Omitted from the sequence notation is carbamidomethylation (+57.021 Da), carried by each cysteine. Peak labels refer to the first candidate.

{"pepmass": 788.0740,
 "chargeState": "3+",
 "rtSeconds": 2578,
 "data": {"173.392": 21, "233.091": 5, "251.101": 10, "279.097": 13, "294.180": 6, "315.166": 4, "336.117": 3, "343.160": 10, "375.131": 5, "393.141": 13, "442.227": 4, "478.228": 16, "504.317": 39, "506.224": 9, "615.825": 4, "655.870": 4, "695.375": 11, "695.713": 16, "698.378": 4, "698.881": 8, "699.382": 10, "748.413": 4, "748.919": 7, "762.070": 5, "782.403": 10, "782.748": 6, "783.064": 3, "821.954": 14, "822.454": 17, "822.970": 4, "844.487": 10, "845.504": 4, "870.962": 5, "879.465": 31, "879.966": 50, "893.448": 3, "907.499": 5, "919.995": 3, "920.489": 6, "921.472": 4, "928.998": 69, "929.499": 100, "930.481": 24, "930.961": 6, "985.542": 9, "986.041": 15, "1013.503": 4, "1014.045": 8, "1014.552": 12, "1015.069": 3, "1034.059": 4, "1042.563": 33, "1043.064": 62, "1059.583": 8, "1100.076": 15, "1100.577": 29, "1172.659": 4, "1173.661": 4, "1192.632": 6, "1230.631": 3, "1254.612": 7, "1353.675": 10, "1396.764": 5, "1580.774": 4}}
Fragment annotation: 294.180 (y2 +FK), 504.317 (y4 +PL), 844.487 (y7 +PKD), 1059.583 (y9 +NT), 1172.659 (y10 +L), 1396.764 (y12 +SH), 698.881 (y12^2), 748.413 (y13^2 +V), 821.954 (y14^2 +F), 879.465 (y15^2 +D), 928.998 (y16^2 +V), 985.542 (y17^2 +I), 1014.045 (y18^2 +G), 1042.563 (y19^2 +G), 695.375 (y19^3), 1100.076 (y20^2 +D), 279.097 (b2 +YD), 336.117 (b3 +G), 393.141 (b4 +G), 506.224 (b5 +I), 870.962 (y15-NH3^2), 919.995 (y16-H2O^2), 920.489 (y16-NH3^2), 1034.059 (y19-NH3^2), 375.131 (b4-H2O), 251.101 (a2), 478.228 (a5), 782.403 (precursor-NH3^3), 343.160 (int. DGGI), 442.227 (int. TPKD), 695.713 (y19^3 M+1), 699.382 (y12^2 M+1), 748.919 (y13^2 M+1), 822.454 (y14^2 M+1), 879.966 (y15^2 M+1), 929.499 (y16^2 M+1), 986.041 (y17^2 M+1), 1014.552 (y18^2 M+1), 1043.064 (y19^2 M+1), 1100.577 (y20^2 M+1), 1173.661 (y10 M+1)
Best candidate: YDGGIVDFVSHLNTPKDPLFK, confident
Modified residues: none; Formula: C110H164N26O32; Calculated mass: 2361.2005 Da; Matched intensity: 83%; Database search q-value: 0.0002; Protein match: DNA topoisomerase (ATP-hydrolyzing) (gyrBR, A0A0D8FW09); Protein positions: 227-247; Species: Ferrimicrobium acidiphilum; Observed mass: 2361.200 Da; Order not shown by the fragments: S10-H11, N13-T14, P15-D17, P18-L19, F20-K21

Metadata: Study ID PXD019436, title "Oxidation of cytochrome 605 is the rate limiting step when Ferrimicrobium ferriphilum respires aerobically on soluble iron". The sample was sourced from Ferrimicrobium acidiphilum DSM 19497. Conditions of this sample: run type: fraction series; strain: DSM 19497; material: cells; fraction: basic reverse phase fraction 03. Digestion protease: trypsin. Peptides were fragmented with HCD and the spectra were recorded on Orbitrap Fusion.